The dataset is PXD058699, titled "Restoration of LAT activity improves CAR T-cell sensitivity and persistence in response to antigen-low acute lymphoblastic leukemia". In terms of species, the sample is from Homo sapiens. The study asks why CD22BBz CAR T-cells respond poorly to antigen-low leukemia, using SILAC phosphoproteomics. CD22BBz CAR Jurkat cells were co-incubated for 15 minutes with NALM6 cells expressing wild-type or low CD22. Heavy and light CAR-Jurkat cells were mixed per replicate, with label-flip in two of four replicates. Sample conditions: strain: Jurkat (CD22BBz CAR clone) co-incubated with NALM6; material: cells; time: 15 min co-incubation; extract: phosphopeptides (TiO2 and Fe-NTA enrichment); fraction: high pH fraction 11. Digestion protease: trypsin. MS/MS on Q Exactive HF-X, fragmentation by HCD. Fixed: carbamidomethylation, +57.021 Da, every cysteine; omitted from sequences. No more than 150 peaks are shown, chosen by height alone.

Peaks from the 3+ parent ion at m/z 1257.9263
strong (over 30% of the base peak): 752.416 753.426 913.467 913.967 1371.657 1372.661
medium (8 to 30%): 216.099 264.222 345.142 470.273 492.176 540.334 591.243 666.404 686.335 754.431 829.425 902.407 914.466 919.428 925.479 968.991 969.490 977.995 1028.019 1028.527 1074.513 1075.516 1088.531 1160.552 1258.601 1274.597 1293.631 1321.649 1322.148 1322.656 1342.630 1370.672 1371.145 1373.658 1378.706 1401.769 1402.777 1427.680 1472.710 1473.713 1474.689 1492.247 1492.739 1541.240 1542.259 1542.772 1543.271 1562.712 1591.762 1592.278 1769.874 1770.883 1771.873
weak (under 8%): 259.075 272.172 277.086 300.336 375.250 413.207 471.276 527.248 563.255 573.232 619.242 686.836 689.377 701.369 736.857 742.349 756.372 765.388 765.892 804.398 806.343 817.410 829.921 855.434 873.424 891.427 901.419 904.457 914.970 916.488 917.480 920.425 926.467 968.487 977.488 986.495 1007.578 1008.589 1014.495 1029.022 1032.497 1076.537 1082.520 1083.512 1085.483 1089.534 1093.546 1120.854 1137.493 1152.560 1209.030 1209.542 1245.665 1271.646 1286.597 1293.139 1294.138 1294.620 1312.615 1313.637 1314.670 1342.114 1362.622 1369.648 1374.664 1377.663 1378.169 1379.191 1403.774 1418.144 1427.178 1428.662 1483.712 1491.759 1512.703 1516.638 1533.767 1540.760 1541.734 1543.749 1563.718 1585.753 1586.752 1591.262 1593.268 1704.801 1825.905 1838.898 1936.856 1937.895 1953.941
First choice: SQEM[+15.9949]VTGGILGPGNHLLDS[+79.9663]PSLTPGEYGDSPVPTPR
Confidence: 95%
Modified residues: oxidation on M4 and phosphorylation on S19 | Formula: C159H252N43O59PS | Precursor mass error: +1.9 ppm | Share of listed intensity explained: 50% | Cleavages seen: 21 of 35 | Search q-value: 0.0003 | Protein match: Chromodomain-helicase-DNA-binding protein 8 (CHD8, Q9HCK8) | Taxon: Homo sapiens | Measured neutral mass: 3770.757 Da | Residues whose order the peaks leave open: S1-Q2, P12-L16, L17-D18, P20-L22, G25-E26, G28-D29, P31-V32, P33-T34, P35-R36
Fragment annotation:
  272.172 y2
  470.273 y4
  666.404 y6
  753.426 y7
  925.479 y9
  1088.531 y10
  1274.597 y12
  1371.657 y13
  686.335 y13^2+
  1472.710 y14
  736.857 y14^2+
  1769.874 y17
  1936.856 y18
  1342.114 y25^2+
  1427.178 y27^2+
  1483.712 y28^2+
  1540.760 y30^2+
  1591.262 y31^2+
  216.099 b2
  345.142 b3
  492.176 b4
  591.243 b5
  806.343 b8
  919.428 b9
  1032.497 b10
  804.398 b16^2+
  1342.630 b26^2+
  1838.898 y18-H3PO4
  1953.941 y19-H3PO4
  1293.139 y25-H3PO4^2+
  1321.649 y26-H3PO4^2+
  1418.144 y27-H2O^2+
  1474.689 y28-H2O^2+
  1491.759 y30-H3PO4^2+
  1542.259 y31-H3PO4^2+
  527.248 b5-CH4SO
  573.232 b5-H2O
  901.419 b9-H2O
  902.407 b9-NH3
  1014.495 b10-H2O
  1085.483 b21-NH3^2+
  563.255 a5
  891.427 a9
  259.075 internal EM[+15.9949]-H2O
  277.086 internal EM[+15.9949]
  619.242 internal PGEYGD
  471.276 y4 isotope
  686.836 y13^2+ isotope
  754.431 y7 isotope
  920.425 b9 isotope
  1089.534 y10 isotope
  1293.631 y25-H3PO4^2+ isotope
  1294.138 y25-H3PO4^2+ 2nd isotope
  1322.148 y26-H3PO4^2+ isotope
  1322.656 y26-H3PO4^2+ 2nd isotope
  1372.661 y13 isotope
  1373.658 y13 2nd isotope
  1374.664 y13 3rd isotope
  1427.680 y27^2+ isotope
  1473.713 y14 isotope
  1542.772 y31-H3PO4^2+ isotope
  1543.271 y31-H3PO4^2+ 2nd isotope
  1591.762 y31^2+ isotope
  1770.883 y17 isotope
  1771.873 y17 2nd isotope